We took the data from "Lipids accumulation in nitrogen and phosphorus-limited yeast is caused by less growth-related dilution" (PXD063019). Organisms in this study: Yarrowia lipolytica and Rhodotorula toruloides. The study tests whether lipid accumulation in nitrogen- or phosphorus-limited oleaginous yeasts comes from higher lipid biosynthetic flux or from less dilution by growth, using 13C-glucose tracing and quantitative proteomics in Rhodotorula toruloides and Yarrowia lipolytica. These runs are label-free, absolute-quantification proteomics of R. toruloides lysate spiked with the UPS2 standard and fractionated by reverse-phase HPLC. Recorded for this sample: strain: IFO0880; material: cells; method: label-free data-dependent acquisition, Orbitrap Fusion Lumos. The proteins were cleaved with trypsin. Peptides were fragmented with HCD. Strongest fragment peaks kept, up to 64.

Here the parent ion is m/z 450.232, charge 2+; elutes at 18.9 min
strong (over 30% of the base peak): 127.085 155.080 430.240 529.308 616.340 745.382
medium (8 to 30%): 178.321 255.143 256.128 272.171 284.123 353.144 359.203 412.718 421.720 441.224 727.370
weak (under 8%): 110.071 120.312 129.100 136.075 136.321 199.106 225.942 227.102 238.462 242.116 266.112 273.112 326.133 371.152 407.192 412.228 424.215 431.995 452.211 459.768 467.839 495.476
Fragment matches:
m/z 127.085: a2
m/z 155.080: b2
m/z 199.106: internal PE-CO
m/z 227.102: internal PE
m/z 255.143: y2-NH3
m/z 256.128: a3
m/z 266.112: b3-H2O
m/z 272.171: y2
m/z 284.123: b3
m/z 353.144: b4-H2O
m/z 359.203: y3
m/z 371.152: b4
m/z 412.228: y4-H2O
m/z 412.718: y8-H2O++
m/z 421.720: y8++
m/z 430.240: y4
m/z 441.224: prec-H2O++
m/z 452.211: b5-H2O
m/z 529.308: y5
m/z 616.340: y6
m/z 727.370: y7-H2O
m/z 745.382: y7
Call: GPESVASPR [near certain]
Molecular formula: C37H62N12O14
Calculated monoisotopic mass: 898.4508 Da
Intensity explained: 86%
Cleavages seen: 7 of 8
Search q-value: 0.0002